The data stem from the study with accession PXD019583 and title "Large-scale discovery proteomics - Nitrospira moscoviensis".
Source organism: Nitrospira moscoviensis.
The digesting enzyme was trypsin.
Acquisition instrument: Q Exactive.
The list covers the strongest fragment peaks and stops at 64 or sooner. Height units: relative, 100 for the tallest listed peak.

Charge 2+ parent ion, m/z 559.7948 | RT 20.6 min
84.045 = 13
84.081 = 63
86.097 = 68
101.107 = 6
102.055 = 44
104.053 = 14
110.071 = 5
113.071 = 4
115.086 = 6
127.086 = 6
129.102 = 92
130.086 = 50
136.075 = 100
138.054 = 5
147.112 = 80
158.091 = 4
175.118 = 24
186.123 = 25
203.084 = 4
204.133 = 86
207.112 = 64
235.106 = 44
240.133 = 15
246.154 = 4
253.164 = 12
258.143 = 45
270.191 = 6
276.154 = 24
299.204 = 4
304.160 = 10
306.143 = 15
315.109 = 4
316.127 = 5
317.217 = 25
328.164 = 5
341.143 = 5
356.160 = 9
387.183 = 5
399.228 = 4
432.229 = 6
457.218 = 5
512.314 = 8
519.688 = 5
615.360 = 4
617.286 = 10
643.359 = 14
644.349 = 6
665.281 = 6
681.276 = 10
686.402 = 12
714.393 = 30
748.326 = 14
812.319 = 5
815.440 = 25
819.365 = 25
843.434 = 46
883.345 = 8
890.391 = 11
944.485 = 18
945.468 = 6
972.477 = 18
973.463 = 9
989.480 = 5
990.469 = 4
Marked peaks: {"147.112": "y1", "276.154": "y2", "270.191": "b2", "399.228": "b3", "512.314": "b4", "643.359": "b5", "714.393": "b6", "843.434": "b7", "972.477": "b8", "129.102": "y1-18", "130.086": "y1-17", "258.143": "y2-18", "387.183": "y3-18", "253.164": "b2-17", "615.360": "a5", "686.402": "a6", "815.440": "a7", "944.485": "a8", "84.045": "imm E-18", "84.081": "imm K-17", "86.097": "imm L/I", "101.107": "imm K", "102.055": "imm E", "104.053": "imm M"}
Ranked matches:
- IRELMAEEK - 0.99
Precursor mass error: -4.6 ppm; Intensity explained: 53%; Order not shown by the fragments: I1-R2